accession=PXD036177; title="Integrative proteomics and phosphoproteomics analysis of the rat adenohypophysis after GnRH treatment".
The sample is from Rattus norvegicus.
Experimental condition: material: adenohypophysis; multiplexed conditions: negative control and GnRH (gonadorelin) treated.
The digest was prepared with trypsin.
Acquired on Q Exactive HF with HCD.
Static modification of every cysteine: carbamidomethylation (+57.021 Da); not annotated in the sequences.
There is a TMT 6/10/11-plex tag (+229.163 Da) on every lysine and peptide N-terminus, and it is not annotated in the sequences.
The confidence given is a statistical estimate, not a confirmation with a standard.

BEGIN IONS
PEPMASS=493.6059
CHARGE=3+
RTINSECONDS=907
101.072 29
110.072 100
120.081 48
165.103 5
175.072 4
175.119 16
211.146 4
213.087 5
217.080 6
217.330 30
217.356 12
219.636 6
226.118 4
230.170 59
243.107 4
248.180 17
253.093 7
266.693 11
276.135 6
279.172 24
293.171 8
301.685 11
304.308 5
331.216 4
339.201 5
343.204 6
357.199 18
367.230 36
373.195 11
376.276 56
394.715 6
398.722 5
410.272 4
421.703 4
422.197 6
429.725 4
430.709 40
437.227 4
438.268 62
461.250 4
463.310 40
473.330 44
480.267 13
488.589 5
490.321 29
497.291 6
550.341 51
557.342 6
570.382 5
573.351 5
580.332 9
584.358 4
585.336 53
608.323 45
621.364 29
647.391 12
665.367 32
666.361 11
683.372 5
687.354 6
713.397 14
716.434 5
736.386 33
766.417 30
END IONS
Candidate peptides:
- HAFQTDSSK: 99%
Modified residues: only the fixed ones
Calculated mass: 1477.7931 Da
Precursor mass error: +1.9 ppm
Share of listed intensity explained: 57%
Protein: Tyrosine-protein phosphatase non-receptor type 13 (Ptpn13, G3V9S3)
Position in protein: 837-845
Organism: Rattus norvegicus
Labelled peaks:
immonium Q 101.072
immonium H 110.072
immonium F 120.081
internal SS 175.072
internal TD 217.080
b_2++ 219.636
intact tag 230.170
internal FQ 276.135
b_3++ 293.171
b_4++ 357.199
b_1 367.230
y_1 376.276
b_5-H2O++ 398.722
a_2 410.272
b_2 438.268
y_2 463.310
y_3 550.341
a_3 557.342
b_3 585.336
y_4 665.367
b_4 713.397
y_5 766.417